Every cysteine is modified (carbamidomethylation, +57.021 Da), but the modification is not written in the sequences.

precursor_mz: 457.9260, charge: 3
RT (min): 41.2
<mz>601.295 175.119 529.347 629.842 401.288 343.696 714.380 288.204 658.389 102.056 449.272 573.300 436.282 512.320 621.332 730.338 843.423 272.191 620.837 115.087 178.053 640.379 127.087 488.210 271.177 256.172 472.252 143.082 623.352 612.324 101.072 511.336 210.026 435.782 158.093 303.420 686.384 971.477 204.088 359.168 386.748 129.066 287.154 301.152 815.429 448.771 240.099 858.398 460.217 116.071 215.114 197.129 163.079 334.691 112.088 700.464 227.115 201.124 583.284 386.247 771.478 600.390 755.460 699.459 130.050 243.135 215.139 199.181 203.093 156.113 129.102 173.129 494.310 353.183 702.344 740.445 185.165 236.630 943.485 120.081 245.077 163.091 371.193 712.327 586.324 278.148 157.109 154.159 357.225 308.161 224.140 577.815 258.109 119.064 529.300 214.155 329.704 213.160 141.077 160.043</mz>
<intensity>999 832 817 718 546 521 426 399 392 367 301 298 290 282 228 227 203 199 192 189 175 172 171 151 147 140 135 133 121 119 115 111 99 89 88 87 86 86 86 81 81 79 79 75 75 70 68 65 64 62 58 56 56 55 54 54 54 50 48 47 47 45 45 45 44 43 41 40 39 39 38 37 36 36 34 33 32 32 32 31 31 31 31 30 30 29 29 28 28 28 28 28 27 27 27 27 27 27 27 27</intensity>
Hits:
1. ISRDELEQLLR - 99%
Calculated mass: 1370.7518 Da | Precursor error: +3.2 ppm | Share of listed intensity explained: 65% | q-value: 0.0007 | Protein match: Probable phosphoketolase (NITINOP_0707, A0A0S4KVN5) | Residues: 216-226 | Species: Candidatus Nitrospira | Observed mass: 1370.756 Da
Fragment annotation:
175.119	y1
288.204	y2
401.288	y3
529.347	y4
658.389	y5
771.478	y6
586.324	y9(2+)
629.842	y10(2+)
201.124	b2
357.225	b3
472.252	b4
236.630	b4(2+)
601.295	b5
301.152	b5(2+)
714.380	b6
843.423	b7
971.477	b8
157.109	y1-18
158.093	y1-17
271.177	y2-17
511.336	y4-18
512.320	y4-17
640.379	y5-18
577.815	y9-17(2+)
620.837	y10-18(2+)
621.332	y10-17(2+)
583.284	b5-18
173.129	a2
573.300	a5
815.429	a7
943.485	a8
686.384	precursor(2+)
215.139	internal-EL-28
240.099	internal-EQ-18
243.135	internal-EL
245.077	internal-DE
258.109	internal-EQ
353.183	internal-LEQ-18
359.168	internal-SRD
371.193	internal-LEQ
488.210	internal-SRDE
101.072	immonium Q
102.056	immonium E
112.088	immonium R-17

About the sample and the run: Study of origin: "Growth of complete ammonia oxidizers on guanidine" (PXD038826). Sample source (organism): Candidatus Nitrospira inopinata. Enzymatic digestion was performed using trypsin. The instrument was Q Exactive HF, and the fragmentation method was HCD.